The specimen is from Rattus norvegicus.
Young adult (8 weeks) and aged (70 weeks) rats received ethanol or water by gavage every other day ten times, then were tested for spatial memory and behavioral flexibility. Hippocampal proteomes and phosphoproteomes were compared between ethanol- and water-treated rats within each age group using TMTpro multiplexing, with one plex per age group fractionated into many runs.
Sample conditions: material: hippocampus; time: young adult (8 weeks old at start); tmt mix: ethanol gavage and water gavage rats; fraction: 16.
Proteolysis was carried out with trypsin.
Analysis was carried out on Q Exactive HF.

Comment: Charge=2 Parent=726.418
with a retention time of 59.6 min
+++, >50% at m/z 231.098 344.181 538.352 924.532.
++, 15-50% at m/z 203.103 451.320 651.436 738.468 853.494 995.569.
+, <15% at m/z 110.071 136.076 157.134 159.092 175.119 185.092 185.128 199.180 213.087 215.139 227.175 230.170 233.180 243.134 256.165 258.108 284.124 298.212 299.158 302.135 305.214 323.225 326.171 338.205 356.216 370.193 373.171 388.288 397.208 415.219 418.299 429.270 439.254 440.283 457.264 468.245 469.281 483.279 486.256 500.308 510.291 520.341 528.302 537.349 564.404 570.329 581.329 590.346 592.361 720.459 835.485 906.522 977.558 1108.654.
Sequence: TELLAADSLSK(tmtpro)
Estimated probability: 0.99
Other possibilities: n/a
Mods: a TMTpro tag on K11; Bond coverage: 9 of 10; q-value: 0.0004; Protein match: Diacylglycerol lipase-alpha (Dagla, Q5YLM1); Residues: 840-850; Organism: Rattus norvegicus; Order not shown by the fragments: T1-E2
Fragment assignments: internal-LA-CO (157.134); internal-LA (185.128); internal-LL-CO (199.180); a2+ (203.103); b2-H2O+ (213.087); internal-EL-CO (215.139); internal-LL (227.175); b2+ (231.098); internal-EL (243.134); internal-LAA (256.165); internal-AAD (258.108); internal-LLA (298.212); intact tag (305.214); b3-H2O+ (326.171); internal-ELL-H2O (338.205); b3+ (344.181); internal-ELL (356.216); a4+ (429.270); b4-H2O+ (439.254); y1+ (451.320); b4+ (457.264); a5+ (500.308); b5-H2O+ (510.291); y2-H2O+ (520.341); b5+ (528.302); y2+ (538.352); b6-H2O+ (581.329); y3+ (651.436); y4-H2O+ (720.459); y4+ (738.468); y5-H2O+ (835.485); y5+ (853.494); y6-H2O+ (906.522); y6+ (924.532); y7-H2O+ (977.558); y7+ (995.569); y8+ (1108.654)